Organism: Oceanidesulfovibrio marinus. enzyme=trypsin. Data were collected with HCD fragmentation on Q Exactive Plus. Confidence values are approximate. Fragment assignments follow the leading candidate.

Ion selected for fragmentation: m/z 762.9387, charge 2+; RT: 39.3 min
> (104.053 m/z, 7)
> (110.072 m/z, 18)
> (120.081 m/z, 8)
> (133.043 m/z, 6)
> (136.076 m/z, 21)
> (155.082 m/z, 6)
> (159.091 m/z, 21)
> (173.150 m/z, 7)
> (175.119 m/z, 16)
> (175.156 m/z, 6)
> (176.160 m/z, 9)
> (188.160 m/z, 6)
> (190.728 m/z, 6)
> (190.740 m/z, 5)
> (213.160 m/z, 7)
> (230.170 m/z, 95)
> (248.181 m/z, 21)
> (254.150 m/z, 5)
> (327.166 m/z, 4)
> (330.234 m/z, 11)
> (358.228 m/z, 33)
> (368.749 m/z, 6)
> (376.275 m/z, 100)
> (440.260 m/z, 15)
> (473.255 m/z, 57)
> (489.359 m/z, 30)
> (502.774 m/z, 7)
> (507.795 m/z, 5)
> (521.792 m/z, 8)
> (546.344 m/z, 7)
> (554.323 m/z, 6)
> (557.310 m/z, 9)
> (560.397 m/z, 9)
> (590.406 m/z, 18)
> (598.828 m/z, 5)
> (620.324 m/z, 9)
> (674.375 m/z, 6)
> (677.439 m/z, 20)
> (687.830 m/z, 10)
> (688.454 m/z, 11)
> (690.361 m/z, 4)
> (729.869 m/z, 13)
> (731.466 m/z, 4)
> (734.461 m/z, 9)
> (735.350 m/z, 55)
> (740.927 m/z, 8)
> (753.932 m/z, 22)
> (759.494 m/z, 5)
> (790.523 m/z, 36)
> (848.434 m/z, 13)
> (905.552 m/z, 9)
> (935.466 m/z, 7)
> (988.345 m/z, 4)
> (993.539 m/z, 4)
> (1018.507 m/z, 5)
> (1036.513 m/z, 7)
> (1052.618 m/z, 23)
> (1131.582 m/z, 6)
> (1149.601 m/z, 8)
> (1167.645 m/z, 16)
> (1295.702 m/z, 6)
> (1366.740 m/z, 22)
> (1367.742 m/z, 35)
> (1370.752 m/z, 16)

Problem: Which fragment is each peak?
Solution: y1 +K(+229.16) (376.275), y2 +I (489.359), y3 +T (590.406), y4 +S (677.439), y5 +L (790.523), y6 +D (905.552), y7 +F (1052.618), y8 +D (1167.645), b1 +(+229.16)-Q (358.228), b2 +D (473.255), b3 +F (620.324), b4 +D (735.350), b5 +L (848.434), b6 +S (935.466), b7 +T (1036.513), b8 +I (1149.601), b7-H2O (1018.507), b8-H2O (1131.582), a1 (330.234), prec-H2O²⁺ (753.932), Imm-F (120.081), tag ion (230.170)

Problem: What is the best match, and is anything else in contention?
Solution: (+229.16)-QDFDLSTIK(+229.16)
ID confidence: near certain
Lower-ranked matches: n/a

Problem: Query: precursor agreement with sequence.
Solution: The calculated m/z comes out at 762.9373, for an error of +1.8 ppm.

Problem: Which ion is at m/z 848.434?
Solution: m/z 848.434 is labelled b5, which refers to the first 5 residues (QDFDL), charge 1+.

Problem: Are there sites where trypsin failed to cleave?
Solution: There are none.